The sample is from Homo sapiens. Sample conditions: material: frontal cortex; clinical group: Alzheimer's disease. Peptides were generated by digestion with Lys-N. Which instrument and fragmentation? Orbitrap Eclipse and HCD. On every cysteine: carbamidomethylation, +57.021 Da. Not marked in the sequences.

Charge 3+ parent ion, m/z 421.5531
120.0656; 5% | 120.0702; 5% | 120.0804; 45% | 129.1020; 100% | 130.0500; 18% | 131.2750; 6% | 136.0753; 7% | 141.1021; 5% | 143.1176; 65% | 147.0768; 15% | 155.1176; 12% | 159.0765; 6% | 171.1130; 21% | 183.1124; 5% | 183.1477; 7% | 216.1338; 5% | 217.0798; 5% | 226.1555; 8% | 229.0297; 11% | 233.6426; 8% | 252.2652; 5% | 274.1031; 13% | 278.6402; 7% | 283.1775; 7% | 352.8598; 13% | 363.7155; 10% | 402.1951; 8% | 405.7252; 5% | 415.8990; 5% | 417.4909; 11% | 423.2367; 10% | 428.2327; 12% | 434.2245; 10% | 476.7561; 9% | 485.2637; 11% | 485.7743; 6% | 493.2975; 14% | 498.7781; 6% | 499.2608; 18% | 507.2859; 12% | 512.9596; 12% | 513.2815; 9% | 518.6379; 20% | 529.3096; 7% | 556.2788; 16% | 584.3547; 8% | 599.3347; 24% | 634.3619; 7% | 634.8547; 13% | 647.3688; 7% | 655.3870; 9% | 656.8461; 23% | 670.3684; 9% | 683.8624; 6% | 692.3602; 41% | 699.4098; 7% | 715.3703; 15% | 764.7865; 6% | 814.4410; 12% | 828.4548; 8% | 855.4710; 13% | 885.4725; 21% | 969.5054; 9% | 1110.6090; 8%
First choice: KRLADAAENFQ
Certainty: confident
Molecular formula: C54H87N17O18 | Calculated mass: 1261.6415 Da | Bonds covered: 6 of 10 | Protein: Voltage-dependent calcium channel subunit alpha-2/delta-2 (CACNA2D2, Q9NY47) | Location: 135-145 | Taxon: Homo sapiens | Observed mass: 1261.637 Da | Order not shown by the fragments: K1-D5
Fragment matches: 147.0768 = y1 | 584.3547 = b5 | 655.3870 = b6 | 363.7155 = b7^2+ | 855.4710 = b8 | 428.2327 = b8^2+ | 969.5054 = b9 | 485.2637 = b9^2+ | 130.0500 = y1-NH3 | 120.0804 = imm(F)